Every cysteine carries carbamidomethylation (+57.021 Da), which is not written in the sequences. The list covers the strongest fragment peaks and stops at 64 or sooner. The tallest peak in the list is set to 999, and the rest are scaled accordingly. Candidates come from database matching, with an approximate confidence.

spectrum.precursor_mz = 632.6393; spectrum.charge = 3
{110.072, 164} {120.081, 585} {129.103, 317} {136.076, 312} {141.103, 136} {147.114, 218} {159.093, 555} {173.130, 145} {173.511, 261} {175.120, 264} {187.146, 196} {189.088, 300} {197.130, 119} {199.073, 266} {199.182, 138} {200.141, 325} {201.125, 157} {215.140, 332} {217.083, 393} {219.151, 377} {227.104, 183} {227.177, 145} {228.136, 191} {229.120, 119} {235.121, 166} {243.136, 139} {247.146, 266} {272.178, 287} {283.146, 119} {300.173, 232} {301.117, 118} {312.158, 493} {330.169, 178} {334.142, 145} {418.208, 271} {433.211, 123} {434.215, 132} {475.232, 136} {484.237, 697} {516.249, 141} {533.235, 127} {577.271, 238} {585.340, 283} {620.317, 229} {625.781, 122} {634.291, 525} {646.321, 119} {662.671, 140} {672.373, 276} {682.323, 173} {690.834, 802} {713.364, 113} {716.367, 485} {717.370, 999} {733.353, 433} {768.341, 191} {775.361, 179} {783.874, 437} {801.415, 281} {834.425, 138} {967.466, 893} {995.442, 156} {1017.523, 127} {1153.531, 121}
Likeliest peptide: DTLWLNGEPHSIDNER
How sure: 0.99
Mods: none | Chemical formula: C81H122N24O29 | Theoretical neutral mass: 1894.8810 Da | Intensity explained: 61% | Bond coverage: 11 of 15 | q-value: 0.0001 | Protein's organism: Saccharomyces cerevisiae | Order taken from the database: D1-T2, G7-E8, P9-H10, N14-E15
Matched peaks:
  175.120 y1+ +R
  418.208 y3+ +NE
  533.235 y4+ +D
  646.321 y5+ +I
  733.353 y6+ +S
  967.466 y8+ +PH
  484.237 y8++
  1153.531 y10+ +GE
  577.271 y10++
  634.291 y11++ +N
  690.834 y12++ +L
  783.874 y13++ +W
  217.083 b2+ +DT
  330.169 b3+ +L
  516.249 b4+ +W
  475.232 y8-H2O++
  625.781 y11-NH3++
  682.323 y12-NH3++
  775.361 y13-NH3++
  199.073 b2-H2O+
  312.158 b3-H2O+
  189.088 a2+
  173.130 SI-CO internal
  187.146 TL-CO internal
  197.130 TL-H2O internal
  200.141 LN-CO internal
  201.125 SI internal
  215.140 TL internal
  227.104 EP internal
  228.136 LN internal
  229.120 ID internal
  235.121 PH internal
  272.178 LW-CO internal
  300.173 LW internal
  301.117 NGE internal
  110.072 imm(H)
  159.093 imm(W)

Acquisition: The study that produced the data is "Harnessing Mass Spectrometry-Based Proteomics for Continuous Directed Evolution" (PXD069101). Material from Saccharomyces cerevisiae was analysed. Enzyme used for proteolysis: trypsin. Precursor fragmentation: HCD.